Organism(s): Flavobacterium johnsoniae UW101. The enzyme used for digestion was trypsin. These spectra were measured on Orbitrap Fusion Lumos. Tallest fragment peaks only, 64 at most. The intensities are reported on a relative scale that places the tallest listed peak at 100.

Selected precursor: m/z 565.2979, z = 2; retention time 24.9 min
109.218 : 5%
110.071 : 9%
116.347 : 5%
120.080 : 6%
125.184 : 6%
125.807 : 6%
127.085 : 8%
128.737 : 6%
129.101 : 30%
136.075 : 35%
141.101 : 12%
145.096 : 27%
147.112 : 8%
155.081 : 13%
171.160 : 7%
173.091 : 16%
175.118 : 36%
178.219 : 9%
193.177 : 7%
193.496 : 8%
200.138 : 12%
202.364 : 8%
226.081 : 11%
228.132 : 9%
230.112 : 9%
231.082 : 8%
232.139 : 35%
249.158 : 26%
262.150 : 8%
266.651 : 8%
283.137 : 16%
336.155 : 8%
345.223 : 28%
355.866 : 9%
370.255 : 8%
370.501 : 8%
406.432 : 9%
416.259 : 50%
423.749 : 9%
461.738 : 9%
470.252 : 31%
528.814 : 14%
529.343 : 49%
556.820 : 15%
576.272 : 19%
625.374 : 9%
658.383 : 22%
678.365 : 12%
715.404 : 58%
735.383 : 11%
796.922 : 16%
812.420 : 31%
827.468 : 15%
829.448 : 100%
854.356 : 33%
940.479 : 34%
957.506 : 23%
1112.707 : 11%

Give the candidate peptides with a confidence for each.
ATQNGELALGR
Assignment confidence: 0.99
Close rivals: none in contention

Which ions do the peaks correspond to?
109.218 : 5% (n/a)
110.071 : 9% (n/a)
116.347 : 5% (n/a)
120.080 : 6% (n/a)
125.184 : 6% (n/a)
125.807 : 6% (n/a)
127.085 : 8% (n/a)
128.737 : 6% (n/a)
129.101 : 30% (n/a)
136.075 : 35% (n/a)
141.101 : 12% (n/a)
145.096 : 27% (a2)
147.112 : 8% (n/a)
155.081 : 13% (b2-H2O)
171.160 : 7% (n/a)
173.091 : 16% (b2)
175.118 : 36% (y1)
178.219 : 9% (n/a)
193.177 : 7% (n/a)
193.496 : 8% (n/a)
200.138 : 12% (n/a)
202.364 : 8% (n/a)
226.081 : 11% (n/a)
228.132 : 9% (n/a)
230.112 : 9% (internal TQ)
231.082 : 8% (n/a)
232.139 : 35% (y2)
249.158 : 26% (n/a)
262.150 : 8% (n/a)
266.651 : 8% (n/a)
283.137 : 16% (b3-H2O)
336.155 : 8% (n/a)
345.223 : 28% (y3)
355.866 : 9% (n/a)
370.255 : 8% (n/a)
370.501 : 8% (n/a)
406.432 : 9% (n/a)
416.259 : 50% (y4)
423.749 : 9% (n/a)
461.738 : 9% (n/a)
470.252 : 31% (y9-H2O^2)
528.814 : 14% (n/a)
529.343 : 49% (y5)
556.820 : 15% (n/a)
576.272 : 19% (n/a)
625.374 : 9% (n/a)
658.383 : 22% (y6)
678.365 : 12% (n/a)
715.404 : 58% (y7)
735.383 : 11% (n/a)
796.922 : 16% (n/a)
812.420 : 31% (y8-NH3)
827.468 : 15% (n/a)
829.448 : 100% (y8)
854.356 : 33% (n/a)
940.479 : 34% (y9-NH3)
957.506 : 23% (y9)
1112.707 : 11% (n/a)

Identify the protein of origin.
DNA-directed RNA polymerase subunit beta (rpoB, A5FIJ3), residues 753 to 763.